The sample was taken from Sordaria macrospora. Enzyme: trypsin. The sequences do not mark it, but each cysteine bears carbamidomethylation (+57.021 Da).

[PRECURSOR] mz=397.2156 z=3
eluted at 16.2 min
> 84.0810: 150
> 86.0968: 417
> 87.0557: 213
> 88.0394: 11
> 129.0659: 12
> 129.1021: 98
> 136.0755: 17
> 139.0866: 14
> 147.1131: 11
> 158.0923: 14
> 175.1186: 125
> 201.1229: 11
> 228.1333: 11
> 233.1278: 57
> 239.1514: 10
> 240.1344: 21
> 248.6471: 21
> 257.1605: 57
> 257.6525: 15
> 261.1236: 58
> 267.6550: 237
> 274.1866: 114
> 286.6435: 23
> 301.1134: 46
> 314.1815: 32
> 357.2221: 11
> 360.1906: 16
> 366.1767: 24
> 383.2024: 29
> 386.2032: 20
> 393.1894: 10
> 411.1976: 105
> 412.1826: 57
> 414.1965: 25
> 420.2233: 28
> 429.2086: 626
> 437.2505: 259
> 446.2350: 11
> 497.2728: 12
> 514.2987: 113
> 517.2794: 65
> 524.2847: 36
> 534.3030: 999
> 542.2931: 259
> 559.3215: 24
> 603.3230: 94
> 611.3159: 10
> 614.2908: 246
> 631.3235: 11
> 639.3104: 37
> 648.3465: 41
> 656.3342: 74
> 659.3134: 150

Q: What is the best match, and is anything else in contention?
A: KGAGDINPYVR, very high

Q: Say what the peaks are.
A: y1 +R = 175.1186 | y2 +V = 274.1866 | y3 +Y = 437.2505 | y4 +P = 534.3030 | y4^2 = 267.6550 | y5 +N = 648.3465 | b3 +KGA = 257.1605 | b4 +G = 314.1815 | b5 +D = 429.2086 | b6 +I = 542.2931 | b7 +N = 656.3342 | y1-NH3 = 158.0923 | y3-NH3 = 420.2233 | y4-NH3 = 517.2794 | y5-NH3 = 631.3235 | b3-H2O = 239.1514 | b3-NH3 = 240.1344 | b5-H2O = 411.1976 | b5-NH3 = 412.1826 | b6-H2O = 524.2847 | b7-NH3 = 639.3104 | a6 = 514.2987 | internal GA = 129.0659 | internal IN = 228.1333 | internal PY-CO = 233.1278 | internal PY = 261.1236 | internal GAGD = 301.1134 | internal PYV = 360.1906 | imm. K-NH3 = 84.0810 | imm. L/I = 86.0968 | imm. N = 87.0557 | imm. D = 88.0394 | imm. Y = 136.0755